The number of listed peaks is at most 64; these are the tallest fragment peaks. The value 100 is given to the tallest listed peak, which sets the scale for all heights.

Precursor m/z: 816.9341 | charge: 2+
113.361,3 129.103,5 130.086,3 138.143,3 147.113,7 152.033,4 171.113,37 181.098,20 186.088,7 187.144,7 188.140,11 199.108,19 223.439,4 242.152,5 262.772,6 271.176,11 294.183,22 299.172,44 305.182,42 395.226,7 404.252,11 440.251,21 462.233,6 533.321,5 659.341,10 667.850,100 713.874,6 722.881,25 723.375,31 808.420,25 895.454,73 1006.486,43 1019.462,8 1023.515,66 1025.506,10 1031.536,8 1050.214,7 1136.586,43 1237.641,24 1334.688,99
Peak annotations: y1 +K at 147.113; y3 +GT at 305.182; y4 +V at 404.252; y7 +FEQ at 808.420; y8 +S at 895.454; y9 +Q at 1023.515; y10 +I at 1136.586; y11 +T at 1237.641; y12 +P at 1334.688; y12(2+) at 667.850; b2 +LG at 171.113; b3 +Q at 299.172; y1-H2O at 129.103; y1-NH3 at 130.086; y9-NH3 at 1006.486; y12-NH3(2+) at 659.341; y13-H2O(2+) at 722.881; y13-NH3(2+) at 723.375; a3 at 271.176; PT-H2O internal at 181.098; GQ internal at 186.088; PT internal at 199.108; IQ internal at 242.152; QPTI internal at 440.251
Suggested sequence: LGQPTIQSFEQVGTK
Probability correct: 0.99
Precursor mass error: +1.1 ppm
Organism: Homo sapiens

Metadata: Sample source (organism): Homo sapiens. Fragmentation: HCD.